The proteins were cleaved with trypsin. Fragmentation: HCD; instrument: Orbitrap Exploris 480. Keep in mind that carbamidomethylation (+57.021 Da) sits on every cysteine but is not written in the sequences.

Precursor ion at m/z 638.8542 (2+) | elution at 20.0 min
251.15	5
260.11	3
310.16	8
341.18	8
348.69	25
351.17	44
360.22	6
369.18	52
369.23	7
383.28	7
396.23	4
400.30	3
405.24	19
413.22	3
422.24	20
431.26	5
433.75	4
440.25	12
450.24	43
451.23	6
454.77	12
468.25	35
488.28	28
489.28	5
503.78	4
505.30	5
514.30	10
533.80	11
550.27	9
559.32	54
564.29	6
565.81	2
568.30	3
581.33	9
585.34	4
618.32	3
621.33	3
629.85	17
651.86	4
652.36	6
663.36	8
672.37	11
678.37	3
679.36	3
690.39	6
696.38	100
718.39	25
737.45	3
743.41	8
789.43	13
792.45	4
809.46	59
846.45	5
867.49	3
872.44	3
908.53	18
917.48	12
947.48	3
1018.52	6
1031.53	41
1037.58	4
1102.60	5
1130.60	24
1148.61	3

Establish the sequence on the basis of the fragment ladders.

Neutral mass 1275.694 Da (precursor m/z 638.8542, 2+).

y ions in order from the C-terminus, measured from water plus a proton (19.018):
y? 360.22: +341.20 = an open gap
y? 431.26: +71.04 = A
y? 488.28: +57.02 = G
y? 559.32: +71.04 = A
y? 696.38: +137.06 = H
y? 809.46: +113.08 = L/I
y? 908.53: +99.07 = V
From the last y ion to the intact peptide (MH+): 368.17 = an open gap

b series, reading in from the N-terminus, initial value a proton (1.007):
b? 369.18: +368.17 = an open gap
b? 468.25: +99.07 = V
b? 581.33: +113.08 = L/I
b? 718.39: +137.06 = H
b? 789.43: +71.04 = A
b? 846.45: +57.02 = G
b? 917.48: +71.03 = A
b? 1031.53: +114.05 = N
b? 1130.60: +99.07 = V
From the end of the b ladder to the whole peptide (MH+, less water): 128.09 = K

These steps get as far as <368.17>VLHAGANVK, leaving the gaps open. Any L could be I.

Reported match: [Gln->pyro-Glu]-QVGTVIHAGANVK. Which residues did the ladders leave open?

[Gln->pyro-Glu]-QVGT weighs 368.170, for the gap of 368.17.
The whole peptide comes to 1275.694 Da, against 1275.694 measured.

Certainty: near certain
Fragment assignments: 251.15 -> int. IH | 341.18 -> a4 | 348.69 -> y7^2+ | 351.17 -> b4-H2O | 360.22 -> y3 | 369.18 -> b4 | 405.24 -> y8^2+ | 431.26 -> y4 | 440.25 -> a5 | 450.24 -> b5-H2O | 454.77 -> y9^2+ | 468.25 -> b5 | 488.28 -> y5 | 505.30 -> y10^2+ | 533.80 -> y11^2+ | 559.32 -> y6 | 565.81 -> b12^2+ | 581.33 -> b6 | 629.85 -> precursor-H2O^2+ | 679.36 -> y7-NH3 | 690.39 -> a7 | 696.38 -> y7 | 718.39 -> b7 | 789.43 -> b8 | 809.46 -> y8 | 846.45 -> b9 | 908.53 -> y9 | 917.48 -> b10 | 1031.53 -> b11 | 1102.60 -> a12 | 1130.60 -> b12